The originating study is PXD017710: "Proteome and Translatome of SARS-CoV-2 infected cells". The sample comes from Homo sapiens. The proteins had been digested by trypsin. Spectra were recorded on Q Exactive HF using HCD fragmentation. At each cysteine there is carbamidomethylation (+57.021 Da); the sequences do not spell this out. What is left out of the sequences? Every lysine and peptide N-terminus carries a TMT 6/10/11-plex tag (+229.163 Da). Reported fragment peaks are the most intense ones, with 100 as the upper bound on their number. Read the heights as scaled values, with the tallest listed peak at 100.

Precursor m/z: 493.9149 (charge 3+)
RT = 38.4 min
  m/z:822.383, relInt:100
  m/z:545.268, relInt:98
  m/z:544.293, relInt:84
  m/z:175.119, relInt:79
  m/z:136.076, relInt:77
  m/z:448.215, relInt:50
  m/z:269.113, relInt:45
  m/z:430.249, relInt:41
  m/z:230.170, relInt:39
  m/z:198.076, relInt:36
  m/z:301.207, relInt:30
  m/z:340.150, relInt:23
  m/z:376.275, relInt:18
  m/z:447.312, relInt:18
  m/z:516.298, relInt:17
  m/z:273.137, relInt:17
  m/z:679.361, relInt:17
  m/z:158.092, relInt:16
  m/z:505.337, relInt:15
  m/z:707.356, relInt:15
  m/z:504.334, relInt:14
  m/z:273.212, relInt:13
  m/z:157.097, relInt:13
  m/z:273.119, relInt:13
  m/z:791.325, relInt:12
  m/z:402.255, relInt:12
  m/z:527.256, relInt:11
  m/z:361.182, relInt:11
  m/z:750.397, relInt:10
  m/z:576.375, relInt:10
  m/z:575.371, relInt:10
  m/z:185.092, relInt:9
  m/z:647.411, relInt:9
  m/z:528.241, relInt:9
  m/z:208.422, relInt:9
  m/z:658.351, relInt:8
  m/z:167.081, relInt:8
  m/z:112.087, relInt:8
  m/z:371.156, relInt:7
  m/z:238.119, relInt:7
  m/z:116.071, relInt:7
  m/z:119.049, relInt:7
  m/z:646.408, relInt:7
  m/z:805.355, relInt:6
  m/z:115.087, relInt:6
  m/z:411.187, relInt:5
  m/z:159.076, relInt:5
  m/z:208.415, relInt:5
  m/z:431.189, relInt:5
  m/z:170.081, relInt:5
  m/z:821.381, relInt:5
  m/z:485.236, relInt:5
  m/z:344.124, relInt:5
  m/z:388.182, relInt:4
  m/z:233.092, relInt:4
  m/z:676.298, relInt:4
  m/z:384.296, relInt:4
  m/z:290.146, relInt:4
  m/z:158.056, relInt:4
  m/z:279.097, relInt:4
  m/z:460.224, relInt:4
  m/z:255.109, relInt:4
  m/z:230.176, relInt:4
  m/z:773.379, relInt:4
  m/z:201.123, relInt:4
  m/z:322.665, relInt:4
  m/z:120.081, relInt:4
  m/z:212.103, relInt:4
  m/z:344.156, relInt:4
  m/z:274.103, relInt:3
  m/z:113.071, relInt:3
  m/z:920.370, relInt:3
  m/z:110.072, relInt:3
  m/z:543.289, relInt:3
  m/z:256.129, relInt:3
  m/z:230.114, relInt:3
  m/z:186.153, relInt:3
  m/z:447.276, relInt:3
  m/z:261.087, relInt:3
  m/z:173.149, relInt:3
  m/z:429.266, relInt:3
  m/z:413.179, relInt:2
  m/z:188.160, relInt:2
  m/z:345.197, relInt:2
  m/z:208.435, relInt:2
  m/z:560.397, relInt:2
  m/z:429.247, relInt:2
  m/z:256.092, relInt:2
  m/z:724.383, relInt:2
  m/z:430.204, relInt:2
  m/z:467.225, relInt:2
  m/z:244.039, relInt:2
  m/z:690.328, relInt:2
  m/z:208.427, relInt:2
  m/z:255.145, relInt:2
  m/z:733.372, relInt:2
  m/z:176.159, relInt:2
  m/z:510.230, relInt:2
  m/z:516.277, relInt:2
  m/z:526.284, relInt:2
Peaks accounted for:
175.119 → y1 +R
290.146 → y2 +D
361.182 → y3 +A
448.215 → y4 +S
545.268 → y5 +P
273.137 → y5(2+)
658.351 → y6 +I
773.379 → y7 +D
301.207 → b1 +A
430.249 → b2 +E
544.293 → b3 +N
707.356 → b4 +Y
822.383 → b5 +D
158.092 → y1-NH3
273.119 → y2-NH3
344.156 → y3-NH3
430.204 → y4-H2O
431.189 → y4-NH3
528.241 → y5-NH3
526.284 → b3-H2O
690.328 → b4-NH3
805.355 → b5-NH3
273.212 → a1
402.255 → a2
516.298 → a3
679.361 → a4
157.097 → internal PS-CO
159.076 → internal SA
167.081 → internal PS-H2O
185.092 → internal PS
238.119 → internal PSA-H2O
256.092 → internal SAD-H2O
256.129 → internal PSA
274.103 → internal SAD
279.097 → internal YD
371.156 → internal PSAD
112.087 → immonium R-NH3
136.076 → immonium Y
230.170 → intact tag
Possible identities:
1) AENYDIPSADR	almost certain, 99%
PTMs: only the fixed ones
Formula: C60[13C]4H99N16[15N]O23
Monoisotopic mass: 1478.7204 Da
Precursor error: +1.6 ppm
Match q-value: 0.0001
Source protein: Ubiquitin-like modifier-activating enzyme 1 (UBA1, P22314)
Taxon: Homo sapiens
Stretches of unproven order: none